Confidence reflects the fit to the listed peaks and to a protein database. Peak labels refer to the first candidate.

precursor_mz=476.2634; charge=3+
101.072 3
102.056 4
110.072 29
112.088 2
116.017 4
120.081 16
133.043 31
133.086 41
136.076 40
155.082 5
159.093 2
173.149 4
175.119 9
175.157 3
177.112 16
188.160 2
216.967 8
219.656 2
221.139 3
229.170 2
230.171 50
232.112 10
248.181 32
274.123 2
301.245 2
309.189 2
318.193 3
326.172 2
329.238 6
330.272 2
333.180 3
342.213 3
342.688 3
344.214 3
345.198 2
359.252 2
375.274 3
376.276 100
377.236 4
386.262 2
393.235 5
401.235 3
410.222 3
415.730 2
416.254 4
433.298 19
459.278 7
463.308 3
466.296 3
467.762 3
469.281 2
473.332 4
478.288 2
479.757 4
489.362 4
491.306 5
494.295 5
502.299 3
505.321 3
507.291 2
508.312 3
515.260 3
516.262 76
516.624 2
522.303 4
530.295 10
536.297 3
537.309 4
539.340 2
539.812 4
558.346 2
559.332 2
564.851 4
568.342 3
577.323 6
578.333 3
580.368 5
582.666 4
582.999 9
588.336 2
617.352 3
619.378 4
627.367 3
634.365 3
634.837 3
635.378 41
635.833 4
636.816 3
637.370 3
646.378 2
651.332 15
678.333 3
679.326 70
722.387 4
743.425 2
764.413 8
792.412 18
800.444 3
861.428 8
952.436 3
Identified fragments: y1 376.276 | y3 635.378 | y3^2 318.193 | b1 344.214 | b2 401.235 | b3 516.262 | b4 679.326 | b5 792.412 | b6 952.436 | y1-17 359.252 | a4 651.332 | a5 764.413 | C(cam) immonium 133.043 | Y immonium 136.076 | tag ion 230.171
Candidates, best first: {"[+229.1629]-NGDYLC[+57.0215]VK[+229.1629]": "98%"}
Modifications: a TMT 6/10/11-plex tag on the N-terminus, carbamidomethylation on C6 and a TMT 6/10/11-plex tag on K8
Precursor error: -0.6 ppm
Organism: Rattus norvegicus
Stretches of unproven order: none

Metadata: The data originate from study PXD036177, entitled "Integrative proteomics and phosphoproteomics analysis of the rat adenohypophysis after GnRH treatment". This sample is of Rattus norvegicus origin. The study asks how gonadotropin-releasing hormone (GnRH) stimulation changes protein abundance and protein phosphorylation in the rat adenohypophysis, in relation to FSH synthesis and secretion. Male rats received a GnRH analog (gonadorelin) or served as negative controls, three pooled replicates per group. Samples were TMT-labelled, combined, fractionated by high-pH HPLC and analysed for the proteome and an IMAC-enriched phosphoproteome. The sample: material: adenohypophysis; multiplexed conditions: negative control and GnRH (gonadorelin) treated. Proteins were digested with trypsin. Tandem mass spectra were obtained on Q Exactive HF by means of HCD fragmentation.